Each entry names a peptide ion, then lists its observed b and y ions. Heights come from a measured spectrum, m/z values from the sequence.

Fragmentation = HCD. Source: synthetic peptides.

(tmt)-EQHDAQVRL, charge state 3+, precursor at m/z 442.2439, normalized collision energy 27
> 132.102,3% "y1"
> 312.669,37% "b3++"
> 359.213,18% "b1"
> 370.182,100% "b4++"
> 387.271,8% "y3"
> 405.701,21% "b5++"
> 419.730,15% "y7++"
> 469.730,11% "b6++"
> 483.759,4% "y8++"
> 487.271,48% "b2"
> 515.330,21% "y4"
> 519.264,3% "b7++"
> 586.367,55% "y5"
> 701.394,60% "y6"

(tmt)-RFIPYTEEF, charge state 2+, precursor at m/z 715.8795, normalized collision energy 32
> 166.086,25% "y1"
> 295.129,6% "y2"
> 372.242,10% "b4++"
> 386.271,7% "b1"
> 424.171,3% "y3"
> 453.774,21% "b5++"
> 504.297,24% "b6++"
> 525.219,2% "y4"
> 533.340,13% "b2"
> 568.819,72% "b7++"
> 633.340,100% "b8++"
> 646.424,41% "b3"
> 785.335,18% "y6"
> 906.540,18% "b5"
> 1007.588,11% "b6"
> 1136.630,29% "b7"
> 1265.673,11% "b8"

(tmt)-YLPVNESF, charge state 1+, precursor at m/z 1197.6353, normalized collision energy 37
> 166.086,1% "y1"
> 253.118,1% "y2"
> 393.234,100% "b1"
> 506.318,54% "b2"
> 603.370,6% "b3"
> 692.325,2% "y6"
> 702.439,6% "b4"
> 816.482,4% "b5"
> 945.524,2% "b6"

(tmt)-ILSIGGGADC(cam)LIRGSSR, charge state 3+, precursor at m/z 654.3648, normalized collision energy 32
> 175.119,15% "y1"
> 343.254,27% "b1"
> 394.741,3% "y7++"
> 406.204,12% "y4"
> 456.338,14% "b2"
> 474.756,100% "y8++"
> 532.269,3% "y9++"
> 543.370,11% "b3"
> 624.809,3% "y12++"
> 653.320,19% "y13++"
> 656.454,12% "b4"
> 709.862,8% "y14++"
> 713.476,5% "b5"
> 753.378,22% "y15++"
> 778.445,4% "b13++"
> 809.920,36% "y16++"
> 827.519,6% "b7"
> 850.472,3% "b15++"
> 893.988,8% "b16++"
> 898.556,4% "b8"
> 1013.583,21% "b9"

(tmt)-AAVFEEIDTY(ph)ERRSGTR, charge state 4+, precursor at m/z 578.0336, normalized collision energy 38
> 175.119,9% "y1"
> 244.812,3% "y6+++"
> 276.167,1% "y2"
> 288.664,1% "y5++"
> 301.207,11% "b1"
> 333.188,2% "y3"
> 366.715,7% "y6++"
> 372.244,51% "b2"
> 402.519,7% "y9+++"
> 420.220,4% "y4"
> 431.236,2% "y7++"
> 440.861,2% "y10+++"
> 471.313,100% "b3"
> 478.556,5% "y11+++"
> 552.751,4% "y8++"
> 576.321,2% "y5"
> 603.275,22% "y9++"
> 618.381,45% "b4"
> 660.788,27% "y10++"
> 717.330,13% "y11++"
> 747.424,29% "b5"
> 781.852,8% "y12++"
> 846.373,3% "y13++"
> 876.466,17% "b6"

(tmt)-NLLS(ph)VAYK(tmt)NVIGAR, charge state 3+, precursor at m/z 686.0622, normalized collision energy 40
> 175.119,94% "y1"
> 246.156,6% "y2"
> 303.178,34% "y3"
> 344.213,100% "b1"
> 416.262,23% "y4"
> 457.297,85% "b2"
> 493.819,15% "y7++"
> 515.330,24% "y5"
> 570.381,42% "b3"
> 575.351,36% "y8++"
> 610.869,29% "y9++"
> 629.373,19% "y6"
> 660.404,56% "y10++"
> 771.428,6% "b9++"
> 1149.694,7% "y8"
> 1220.731,8% "y9"

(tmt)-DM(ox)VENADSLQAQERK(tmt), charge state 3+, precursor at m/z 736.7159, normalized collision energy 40
> 266.692,17% "y2++"
> 331.213,2% "y3++"
> 345.197,58% "b1"
> 376.276,36% "y1"
> 395.243,3% "y4++"
> 430.761,6% "y5++"
> 492.233,11% "b2"
> 494.790,6% "y6++"
> 532.377,8% "y2"
> 551.333,8% "y7++"
> 591.301,12% "b3"
> 594.849,100% "y8++"
> 652.362,6% "y9++"
> 661.419,5% "y3"
> 687.881,9% "y10++"
> 720.344,9% "b4"
> 744.902,18% "y11++"
> 789.478,9% "y4"
> 809.423,17% "y12++"
> 834.386,8% "b5"
> 858.958,15% "y13++"
> 860.515,20% "y5"
> 905.424,3% "b6"
> 988.574,15% "y6"
> 1020.451,8% "b7"
> 1101.658,8% "y7"
> 1107.483,8% "b8"
> 1188.690,18% "y8"
> 1303.717,14% "y9"
> 1374.754,8% "y10"
> 1488.797,8% "y11"
> 1617.839,5% "y12"
> 1832.865,5% "b14"

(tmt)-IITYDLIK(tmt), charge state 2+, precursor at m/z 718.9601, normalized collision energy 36
> 343.254,100% "b1"
> 376.276,84% "y1"
> 456.338,57% "b2"
> 489.360,25% "y2"
> 557.386,31% "b3"
> 602.444,63% "y3"
> 717.471,30% "y4"
> 720.449,14% "b4"
> 835.476,81% "b5"
> 880.534,28% "y5"
> 948.560,38% "b6"
> 981.582,65% "y6"
> 1061.644,26% "b7"
> 1094.666,60% "y7"

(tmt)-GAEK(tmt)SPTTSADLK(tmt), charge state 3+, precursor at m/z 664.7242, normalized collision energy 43
> 287.192,17% "b1"
> 358.229,22% "b2"
> 376.276,58% "y1"
> 422.768,15% "b4++"
> 466.284,23% "b5++"
> 487.271,33% "b3"
> 489.360,100% "y2"
> 565.335,14% "b7++"
> 604.387,19% "y3"
> 615.858,10% "b8++"
> 659.374,12% "b9++"
> 675.424,13% "y4"
> 694.893,5% "b10++"
> 752.406,35% "b11++"
> 762.456,16% "y5"
> 844.529,8% "b4"
> 863.504,8% "y6"
> 931.561,6% "b5"
> 964.551,5% "y7"
> 1061.604,15% "y8"
> 1148.636,5% "y9"
> 1503.806,2% "b11"

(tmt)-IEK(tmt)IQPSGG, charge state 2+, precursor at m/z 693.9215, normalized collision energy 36
> 220.093,7% "y3"
> 317.146,27% "y4"
> 343.254,11% "b1"
> 445.204,3% "y5"
> 471.823,28% "b4++"
> 535.852,100% "b5++"
> 584.379,5% "b6++"
> 627.895,12% "b7++"
> 656.405,4% "b8++"
> 829.555,8% "b3"
> 942.639,7% "b4"
> 1044.589,4% "y8"
> 1070.697,9% "b5"

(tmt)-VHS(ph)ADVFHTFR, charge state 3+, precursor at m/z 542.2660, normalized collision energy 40
> 175.119,52% "y1"
> 212.121,2% "y3++"
> 233.652,22% "b2++"
> 280.651,63% "y4++"
> 317.152,9% "b3++"
> 322.187,22% "y2"
> 329.239,51% "b1"
> 352.670,4% "b4++"
> 354.185,21% "y5++"
> 403.719,5% "y6++"
> 410.184,34% "b5++"
> 423.235,85% "y3"
> 466.298,27% "b2"
> 560.294,100% "y4"
> 707.362,70% "y5"
> 806.431,22% "y6"
> 819.360,3% "b5"
> 921.458,15% "y7"
> 992.495,4% "y8"

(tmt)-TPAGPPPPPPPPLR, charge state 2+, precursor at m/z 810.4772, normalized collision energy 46
> 175.119,21% "y1"
> 331.218,55% "b1"
> 385.256,6% "y3"
> 387.237,4% "y7++"
> 428.271,2% "b2"
> 435.763,2% "y8++"
> 482.309,15% "y4"
> 484.290,1% "y9++"
> 499.308,14% "b3"
> 556.329,100% "b4"
> 579.361,28% "y5"
> 653.382,8% "b5"
> 676.414,31% "y6"
> 750.435,1% "b6"
> 773.467,29% "y7"
> 870.520,26% "y8"
> 967.572,15% "y9"
> 1064.625,4% "y10"
> 1121.647,4% "y11"
> 1192.684,2% "y12"
> 1289.736,7% "y13"

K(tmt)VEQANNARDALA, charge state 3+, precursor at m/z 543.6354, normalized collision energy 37
> 203.139,8% "y2"
> 293.692,6% "b3++"
> 393.240,4% "b5++"
> 457.334,87% "b2"
> 586.376,47% "b3"
> 616.341,14% "y6"
> 620.852,8% "b9++"
> 678.365,100% "b10++"
> 713.884,54% "b11++"
> 730.384,16% "y7"
> 770.426,7% "b12++"
> 844.427,32% "y8"
> 915.464,19% "y9"